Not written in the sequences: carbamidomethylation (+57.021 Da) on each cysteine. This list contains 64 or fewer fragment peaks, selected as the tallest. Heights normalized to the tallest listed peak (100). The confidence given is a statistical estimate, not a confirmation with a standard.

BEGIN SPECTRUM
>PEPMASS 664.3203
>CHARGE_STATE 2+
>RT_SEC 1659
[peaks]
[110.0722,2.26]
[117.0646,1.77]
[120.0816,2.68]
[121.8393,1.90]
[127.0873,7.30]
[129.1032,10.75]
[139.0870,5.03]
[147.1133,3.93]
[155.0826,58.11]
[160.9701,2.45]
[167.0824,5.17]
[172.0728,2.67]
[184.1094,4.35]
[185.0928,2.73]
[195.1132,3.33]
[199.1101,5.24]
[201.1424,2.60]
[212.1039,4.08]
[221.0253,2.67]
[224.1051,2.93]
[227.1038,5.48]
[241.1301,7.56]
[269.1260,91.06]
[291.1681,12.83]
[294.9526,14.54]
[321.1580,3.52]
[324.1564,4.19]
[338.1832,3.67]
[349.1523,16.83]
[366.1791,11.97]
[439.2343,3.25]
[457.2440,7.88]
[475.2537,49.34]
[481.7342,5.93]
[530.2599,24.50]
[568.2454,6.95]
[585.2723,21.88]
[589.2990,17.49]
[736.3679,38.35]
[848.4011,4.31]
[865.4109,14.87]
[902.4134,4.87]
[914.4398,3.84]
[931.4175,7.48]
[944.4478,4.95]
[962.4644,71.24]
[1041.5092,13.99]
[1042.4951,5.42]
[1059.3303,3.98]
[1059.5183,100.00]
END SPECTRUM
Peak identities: 1059.5183 -> y10 | 269.1260 -> b3 | 962.4644 -> y9 | 155.0826 -> b2 | 475.2537 -> y5 | 736.3679 -> y7 | 530.2599 -> y10(2+) | 585.2723 -> internal-PPEFN | 589.2990 -> y6 | 349.1523 -> b4-NH3 | 865.4109 -> y8 | 1041.5092 -> y10-H2O | 291.1681 -> y3 | 366.1791 -> b4 | 129.1032 -> y1-H2O | 457.2440 -> y5-H2O | 241.1301 -> a3 | 127.0873 -> a2 | 481.7342 -> y9(2+) | 227.1038 -> internal-PE | 1042.4951 -> y10-NH3 | 199.1101 -> internal-PE-CO | 167.0824 -> internal-PS-H2O | 944.4478 -> y9-H2O | 184.1094 -> internal-NP-CO | 324.1564 -> internal-PPE | 212.1039 -> internal-NP | 147.1133 -> y1 | 338.1832 -> a4 | 195.1132 -> internal-PP | 185.0928 -> internal-PS | 120.0816 -> Imm-F | 172.0728 -> internal-GN
First choice: PGNPPEFNPSGSK [99%]
Modified residues: none | Calculated monoisotopic mass: 1326.6204 Da | Precursor mass error: +4.2 ppm | Matched intensity: 90% | Bonds covered: 9 of 12 | From protein: General transcription factor IIH subunit 3 (GTF2H3, Q13889) | Measured neutral mass: 1326.626 Da | Order taken from the database: P1-G2, P9-S10, G11-S12

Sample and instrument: Sample: Homo sapiens. MS2 fragmentation method: HCD.